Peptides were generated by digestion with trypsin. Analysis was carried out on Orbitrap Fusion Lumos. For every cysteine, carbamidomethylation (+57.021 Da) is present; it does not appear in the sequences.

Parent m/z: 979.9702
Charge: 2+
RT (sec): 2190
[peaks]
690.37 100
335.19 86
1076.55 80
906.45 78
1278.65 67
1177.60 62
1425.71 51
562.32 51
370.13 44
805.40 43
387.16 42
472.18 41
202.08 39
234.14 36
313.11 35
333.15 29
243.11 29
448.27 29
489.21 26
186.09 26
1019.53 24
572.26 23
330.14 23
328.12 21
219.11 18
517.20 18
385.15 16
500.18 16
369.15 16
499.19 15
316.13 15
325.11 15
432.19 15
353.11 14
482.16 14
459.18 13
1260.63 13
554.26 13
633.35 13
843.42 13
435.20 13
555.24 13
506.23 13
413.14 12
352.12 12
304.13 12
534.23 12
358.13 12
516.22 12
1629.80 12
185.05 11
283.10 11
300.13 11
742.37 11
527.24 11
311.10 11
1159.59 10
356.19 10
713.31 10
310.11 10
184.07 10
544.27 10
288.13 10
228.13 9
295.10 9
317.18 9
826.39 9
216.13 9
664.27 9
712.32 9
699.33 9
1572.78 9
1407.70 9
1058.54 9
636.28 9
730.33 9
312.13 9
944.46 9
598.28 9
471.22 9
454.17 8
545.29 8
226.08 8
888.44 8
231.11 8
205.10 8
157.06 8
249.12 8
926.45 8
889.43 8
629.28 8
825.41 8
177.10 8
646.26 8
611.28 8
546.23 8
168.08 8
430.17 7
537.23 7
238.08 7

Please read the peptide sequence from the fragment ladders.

At charge 2+, a precursor m/z of 979.9702 gives a neutral mass of 1957.926 Da.

From the C-terminus, the y series, with water plus one proton (19.018) as its origin:
y2 234.14: +215.12 = a gap consistent with K + S
y3 335.19: +101.05 = T
y4 448.27: +113.08 = L/I
y5 562.32: +114.05 = N
y6 633.35: +71.03 = A
y7 690.37: +57.02 = G
y8 805.40: +115.03 = D
y9 906.45: +101.05 = T
y10 1019.53: +113.08 = L/I
y11 1076.55: +57.02 = G
y12 1177.60: +101.05 = T
y13 1278.65: +101.05 = T
y14 1425.71: +147.06 = F
y15 1572.78: +147.07 = F
y16 1629.80: +57.02 = G
MH+ exceeds the last y ion by 329.13, corresponding to a gap of unknown composition

Take a proton (1.007) as the start and read the b series from the N-terminus:
b2 202.08: +201.07 = a gap consistent with N + S
b3 330.14: +128.06 = Q
b4 387.16: +57.02 = G
b5 534.23: +147.07 = F

Reading, N- to C-terminus: [201.07]QGFFTTGLTDGANLT[215.12] (unresolved stretches are given as masses). Each L may be isoleucine.

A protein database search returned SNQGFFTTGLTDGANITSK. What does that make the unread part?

201.07 Da is SN, whose residues add up to 201.075.
215.12 Da is SK, whose residues add up to 215.127.
Peptide mass: 1957.938 Da (calculated).

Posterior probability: 99%
Peaks accounted for: {"690.37": "y7", "335.19": "y3", "1076.55": "y11", "906.45": "y9", "1278.65": "y13", "1177.60": "y12", "1425.71": "y14", "562.32": "y5", "370.13": "b4-17", "805.40": "y8", "387.16": "b4", "202.08": "b2", "234.14": "y2", "313.11": "b3-17", "333.15": "QGF internal", "243.11": "NQ internal", "448.27": "y4", "186.09": "QG internal", "1019.53": "y10", "330.14": "b3", "517.20": "b5-17", "369.15": "b4-18", "1260.63": "y13-18", "633.35": "y6", "506.23": "a5", "534.23": "b5", "358.13": "DGAN internal", "516.22": "b5-18", "1629.80": "y16", "185.05": "b2-17", "300.13": "NQG internal", "1159.59": "y12-18", "356.19": "GANI internal", "184.07": "b2-18", "228.13": "NI internal", "317.18": "y3-18", "216.13": "y2-18", "664.27": "b6-17", "1572.78": "y15", "1407.70": "y14-18", "1058.54": "y11-18", "312.13": "b3-18", "545.29": "y5-17", "888.44": "y9-18", "231.11": "FT-18 internal", "205.10": "GF internal", "249.12": "FT internal", "889.43": "y9-17", "177.10": "GF-28 internal"}